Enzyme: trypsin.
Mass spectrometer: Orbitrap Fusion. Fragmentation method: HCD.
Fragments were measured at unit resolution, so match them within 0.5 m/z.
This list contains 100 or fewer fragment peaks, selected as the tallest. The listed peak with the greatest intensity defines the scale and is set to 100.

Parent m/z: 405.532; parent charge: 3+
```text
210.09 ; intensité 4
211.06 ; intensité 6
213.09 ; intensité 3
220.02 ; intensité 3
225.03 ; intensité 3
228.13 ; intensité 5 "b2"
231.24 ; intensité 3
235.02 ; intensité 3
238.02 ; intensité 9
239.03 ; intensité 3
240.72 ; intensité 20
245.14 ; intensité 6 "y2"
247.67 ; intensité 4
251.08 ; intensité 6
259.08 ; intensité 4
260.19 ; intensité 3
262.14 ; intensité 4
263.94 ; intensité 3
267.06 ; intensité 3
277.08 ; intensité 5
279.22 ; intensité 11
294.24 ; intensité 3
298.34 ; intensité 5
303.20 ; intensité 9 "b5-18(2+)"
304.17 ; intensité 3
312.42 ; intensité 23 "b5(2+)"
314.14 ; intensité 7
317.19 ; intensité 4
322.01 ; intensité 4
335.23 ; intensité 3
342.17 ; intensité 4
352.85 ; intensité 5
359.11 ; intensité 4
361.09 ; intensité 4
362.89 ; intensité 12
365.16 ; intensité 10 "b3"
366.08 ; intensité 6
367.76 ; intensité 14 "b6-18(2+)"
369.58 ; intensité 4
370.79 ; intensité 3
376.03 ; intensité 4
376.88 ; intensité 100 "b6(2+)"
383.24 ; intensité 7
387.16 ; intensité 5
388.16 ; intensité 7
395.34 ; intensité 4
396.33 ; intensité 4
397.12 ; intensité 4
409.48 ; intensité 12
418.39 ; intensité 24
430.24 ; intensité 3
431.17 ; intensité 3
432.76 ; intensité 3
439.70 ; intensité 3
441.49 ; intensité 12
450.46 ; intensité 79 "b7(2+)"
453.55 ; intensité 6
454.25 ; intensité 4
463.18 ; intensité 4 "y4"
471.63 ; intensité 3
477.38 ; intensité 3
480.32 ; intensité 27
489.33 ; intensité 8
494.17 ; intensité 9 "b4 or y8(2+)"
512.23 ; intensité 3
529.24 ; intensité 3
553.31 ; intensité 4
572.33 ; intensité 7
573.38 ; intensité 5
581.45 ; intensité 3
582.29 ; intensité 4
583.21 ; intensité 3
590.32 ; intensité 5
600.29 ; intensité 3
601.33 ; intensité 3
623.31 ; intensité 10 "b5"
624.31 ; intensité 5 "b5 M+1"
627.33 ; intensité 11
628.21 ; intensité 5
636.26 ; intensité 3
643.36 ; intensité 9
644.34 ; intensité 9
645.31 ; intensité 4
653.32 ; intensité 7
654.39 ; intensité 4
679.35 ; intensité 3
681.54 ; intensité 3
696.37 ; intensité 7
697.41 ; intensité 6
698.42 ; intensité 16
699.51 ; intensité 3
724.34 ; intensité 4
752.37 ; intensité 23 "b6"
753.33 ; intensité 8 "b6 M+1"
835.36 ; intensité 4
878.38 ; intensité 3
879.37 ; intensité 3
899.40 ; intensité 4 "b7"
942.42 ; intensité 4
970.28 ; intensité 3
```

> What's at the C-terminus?
Leucine or isoleucine, symbol L/I.

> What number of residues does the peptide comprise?
Residue count: 10.

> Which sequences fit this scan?
ARHEEEM(+15.99)ALL
Match probability: 0.99
Other possibilities: n/a